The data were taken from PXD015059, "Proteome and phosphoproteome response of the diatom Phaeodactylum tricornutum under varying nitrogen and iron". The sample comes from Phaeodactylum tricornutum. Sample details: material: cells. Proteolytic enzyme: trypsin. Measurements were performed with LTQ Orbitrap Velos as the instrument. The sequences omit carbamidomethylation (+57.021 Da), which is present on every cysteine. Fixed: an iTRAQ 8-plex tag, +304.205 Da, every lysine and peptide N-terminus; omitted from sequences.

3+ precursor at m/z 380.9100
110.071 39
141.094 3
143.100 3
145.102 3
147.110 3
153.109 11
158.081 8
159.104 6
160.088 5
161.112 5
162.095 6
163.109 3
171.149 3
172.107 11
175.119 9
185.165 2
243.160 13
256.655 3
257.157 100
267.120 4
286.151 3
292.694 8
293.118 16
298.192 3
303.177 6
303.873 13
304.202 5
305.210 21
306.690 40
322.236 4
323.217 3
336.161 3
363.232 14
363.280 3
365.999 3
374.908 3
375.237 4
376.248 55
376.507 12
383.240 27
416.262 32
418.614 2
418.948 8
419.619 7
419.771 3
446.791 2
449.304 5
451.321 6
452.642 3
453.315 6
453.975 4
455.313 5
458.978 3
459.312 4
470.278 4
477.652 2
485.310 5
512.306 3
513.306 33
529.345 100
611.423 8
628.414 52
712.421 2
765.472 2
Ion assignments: y1 175.119, y2 303.177, y3 416.262, y4 529.345, y5 628.414, y6 765.472, y6^2 383.240, b1 376.248, b2 513.306, b2^2 257.157, b3^2 306.690, b4^2 363.232, b5^2 419.771, y2-NH3 286.151, a2 485.310, precursor-H2O^3 374.908, precursor-NH3^3 375.237, Imm-H 110.071, cleaved tag 305.210
Possible peptides: {"AHVLLQR": "secure"}
Modified residues: only the fixed ones
Calculated monoisotopic mass: 1139.7082 Da
Share of listed intensity explained: 70%
Observed mass: 1139.708 Da